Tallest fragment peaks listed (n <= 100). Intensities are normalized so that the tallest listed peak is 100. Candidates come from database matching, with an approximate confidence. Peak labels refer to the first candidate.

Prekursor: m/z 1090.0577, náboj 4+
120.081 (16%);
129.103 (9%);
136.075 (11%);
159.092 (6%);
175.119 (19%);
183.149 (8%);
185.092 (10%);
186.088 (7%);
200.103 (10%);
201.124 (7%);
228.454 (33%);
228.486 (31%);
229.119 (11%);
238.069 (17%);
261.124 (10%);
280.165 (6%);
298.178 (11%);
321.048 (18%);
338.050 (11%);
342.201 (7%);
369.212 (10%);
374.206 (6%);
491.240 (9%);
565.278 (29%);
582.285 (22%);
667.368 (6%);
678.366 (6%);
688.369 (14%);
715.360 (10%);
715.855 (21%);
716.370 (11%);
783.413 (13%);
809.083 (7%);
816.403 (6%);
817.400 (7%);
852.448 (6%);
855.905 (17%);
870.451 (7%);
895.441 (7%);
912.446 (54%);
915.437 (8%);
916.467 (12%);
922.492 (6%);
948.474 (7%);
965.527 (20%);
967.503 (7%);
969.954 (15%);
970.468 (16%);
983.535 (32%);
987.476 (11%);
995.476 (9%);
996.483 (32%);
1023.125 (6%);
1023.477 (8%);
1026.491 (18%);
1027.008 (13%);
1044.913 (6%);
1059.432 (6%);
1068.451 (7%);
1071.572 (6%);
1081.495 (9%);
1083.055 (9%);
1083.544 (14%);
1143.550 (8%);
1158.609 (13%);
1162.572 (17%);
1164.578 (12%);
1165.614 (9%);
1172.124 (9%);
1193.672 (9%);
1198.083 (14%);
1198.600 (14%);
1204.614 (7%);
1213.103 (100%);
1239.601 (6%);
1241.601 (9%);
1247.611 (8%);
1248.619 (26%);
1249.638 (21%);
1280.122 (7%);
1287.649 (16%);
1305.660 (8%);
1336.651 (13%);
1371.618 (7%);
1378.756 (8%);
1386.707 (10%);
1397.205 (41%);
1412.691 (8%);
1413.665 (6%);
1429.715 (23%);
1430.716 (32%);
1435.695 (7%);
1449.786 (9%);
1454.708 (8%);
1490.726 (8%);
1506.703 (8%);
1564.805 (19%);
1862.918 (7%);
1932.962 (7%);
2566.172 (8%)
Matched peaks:
175.119  y1 +R
565.278  y5
1239.601  y10
855.905  y14²⁺
912.446  y15²⁺ +L
969.954  y16²⁺ +D
1026.491  y17²⁺ +I
1083.055  y18²⁺ +I
1164.578  y19²⁺ +Y
1213.103  y20²⁺ +P
809.083  y20³⁺
1248.619  y21²⁺ +A
1397.205  y24²⁺ +PSL
1454.708  y25²⁺ +D
783.413  b8
870.451  b9 +S
983.535  b10 +I
1193.672  b12 +PL
1378.756  b14 +GQ
1449.786  b15 +A
1564.805  b16 +D
852.448  b9-H2O
965.527  b10-H2O
922.492  b19-H2O²⁺
280.165  SIP-H2O internal
298.178  SIP internal
342.201  IID internal
369.212  PSLA internal
374.206  PYI internal
582.285  PLGQAD internal
120.081  imm. F
136.075  imm. Y
159.092  imm. W
Candidate peptides: {"FGLGSLAHSIPLGQADPSLAPYIIDLPSWTQFRQDTGTMR": "90%"}
PTMs: none
Molecular formula: C197H302N52O58S
Theoretical neutral mass: 4356.2001 Da
Precursor mass error: +0.4 ppm
Bond coverage: 18 of 39
Protein: Probable E3 ubiquitin-protein ligase DTX2 (DTX2, Q86UW9)
Protein positions: 54-93
Neutral mass: 4356.202 Da

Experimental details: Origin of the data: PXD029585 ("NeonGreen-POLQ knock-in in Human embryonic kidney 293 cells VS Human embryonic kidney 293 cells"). Taxon: Homo sapiens. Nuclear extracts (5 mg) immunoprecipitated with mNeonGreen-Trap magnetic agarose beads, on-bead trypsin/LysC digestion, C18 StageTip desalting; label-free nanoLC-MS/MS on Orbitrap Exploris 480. Conditions of this sample: strain: HEK-293T; material: nuclear extract; extract: mNeonGreen-Trap immunoprecipitation. The peptides come from proteins digested with trypsin. Fragment spectra were generated by HCD and measured on Orbitrap Exploris 480.